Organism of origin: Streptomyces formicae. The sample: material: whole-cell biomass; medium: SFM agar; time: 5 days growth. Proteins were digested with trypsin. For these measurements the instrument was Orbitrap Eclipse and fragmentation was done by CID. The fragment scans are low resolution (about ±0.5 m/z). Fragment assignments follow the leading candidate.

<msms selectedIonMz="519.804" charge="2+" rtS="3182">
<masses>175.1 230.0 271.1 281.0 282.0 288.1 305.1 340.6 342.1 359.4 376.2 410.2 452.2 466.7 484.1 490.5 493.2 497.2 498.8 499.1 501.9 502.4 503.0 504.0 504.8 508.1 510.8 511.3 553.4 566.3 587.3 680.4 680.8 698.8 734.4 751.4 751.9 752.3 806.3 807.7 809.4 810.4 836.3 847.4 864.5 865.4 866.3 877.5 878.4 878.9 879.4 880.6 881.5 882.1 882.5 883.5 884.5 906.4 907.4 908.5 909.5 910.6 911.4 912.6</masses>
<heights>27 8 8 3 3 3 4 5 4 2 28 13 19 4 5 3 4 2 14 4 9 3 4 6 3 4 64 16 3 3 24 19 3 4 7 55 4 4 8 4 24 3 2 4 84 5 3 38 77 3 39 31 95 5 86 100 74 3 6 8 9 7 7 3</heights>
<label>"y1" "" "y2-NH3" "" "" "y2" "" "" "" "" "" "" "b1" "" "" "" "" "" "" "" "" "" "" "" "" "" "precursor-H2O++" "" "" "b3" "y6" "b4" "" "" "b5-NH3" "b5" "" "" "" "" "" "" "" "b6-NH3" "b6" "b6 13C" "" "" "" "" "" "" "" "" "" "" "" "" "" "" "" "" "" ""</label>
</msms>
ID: [+304.2071]-FGGNAIR, high
Formula: C40[13C]7H76N12[15N]2O12
Calculated monoisotopic mass: 1037.5943 Da
Share of listed intensity explained: 29%
Backbone bonds with an ion: 5 of 6
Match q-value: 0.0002